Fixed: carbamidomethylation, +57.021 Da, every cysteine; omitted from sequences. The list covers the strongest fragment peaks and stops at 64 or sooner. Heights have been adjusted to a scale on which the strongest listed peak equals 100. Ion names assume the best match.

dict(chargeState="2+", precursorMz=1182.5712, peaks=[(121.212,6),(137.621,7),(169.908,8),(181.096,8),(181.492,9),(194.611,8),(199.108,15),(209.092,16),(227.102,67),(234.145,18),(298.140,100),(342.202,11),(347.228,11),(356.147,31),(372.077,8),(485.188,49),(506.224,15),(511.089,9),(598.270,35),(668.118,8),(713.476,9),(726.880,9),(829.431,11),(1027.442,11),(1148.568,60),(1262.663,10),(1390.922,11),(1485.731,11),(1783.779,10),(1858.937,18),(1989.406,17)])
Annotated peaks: y2 234.145; y3 347.228; y10 1148.568; b2 209.092; b5 506.224; a2 181.096; int. PEA 298.140; int. DLL 342.202; int. PEE 356.147; int. PEEE 485.188; int. PEEEL 598.270
Hits:
#1 (pyro)-QPPEAPEEELISEDEDLLLSK (prob. 0.90)
Calculated monoisotopic mass: 2363.1268 Da
Share of listed intensity explained: 57%
Backbone bonds with an ion: 5 of 20
Source protein: Pseudouridylate synthase 7 homolog (LOC113495350, A0A7E5VNC8)
Protein positions: 129-149
Species: Trichoplusia ni
Neutral mass: 2363.128 Da

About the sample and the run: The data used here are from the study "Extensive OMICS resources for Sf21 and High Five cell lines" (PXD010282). Species in the dataset: Spodoptera frugiperda and Trichoplusia ni. Recorded for this sample: strain: High Five; material: cells; extract: tryptic peptides, high pH reversed-phase prefractionated; method: MaxQuant Andromeda peak list, HCD FTMS. The protease used was trypsin. The peak lists were processed by MaxQuant, which moves fragments of known charge to their 1+ m/z.